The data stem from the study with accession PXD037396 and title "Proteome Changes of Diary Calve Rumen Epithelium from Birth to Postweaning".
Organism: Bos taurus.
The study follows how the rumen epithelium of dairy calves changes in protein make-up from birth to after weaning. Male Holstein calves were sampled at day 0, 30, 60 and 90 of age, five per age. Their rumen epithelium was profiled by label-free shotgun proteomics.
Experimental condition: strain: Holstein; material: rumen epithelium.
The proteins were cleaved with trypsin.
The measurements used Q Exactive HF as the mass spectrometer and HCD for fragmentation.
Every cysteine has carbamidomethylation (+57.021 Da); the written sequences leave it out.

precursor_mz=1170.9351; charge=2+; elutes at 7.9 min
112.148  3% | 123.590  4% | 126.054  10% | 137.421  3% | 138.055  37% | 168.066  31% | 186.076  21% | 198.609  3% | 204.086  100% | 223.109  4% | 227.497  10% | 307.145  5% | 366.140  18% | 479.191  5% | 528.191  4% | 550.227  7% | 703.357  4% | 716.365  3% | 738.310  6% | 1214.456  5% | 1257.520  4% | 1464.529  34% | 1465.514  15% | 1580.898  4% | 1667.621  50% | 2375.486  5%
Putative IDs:
1) SYCSDNSTAGDCK with an N-glycan of about 876 Da, composition not settled (prob. 0.90)
Measured neutral mass: 2339.856 Da
Assigned peaks:
138.055  oxonium HexNAc fragment
168.066  oxonium HexNAc-2H2O
186.076  oxonium HexNAc-H2O
204.086  oxonium HexNAc
223.109  a2
307.145  y2
366.140  oxonium HexHexNAc
479.191  y4
528.191  oxonium Hex2HexNAc
550.227  y5
738.310  y7
1214.456  y11
1464.529  Y0
1667.621  Y1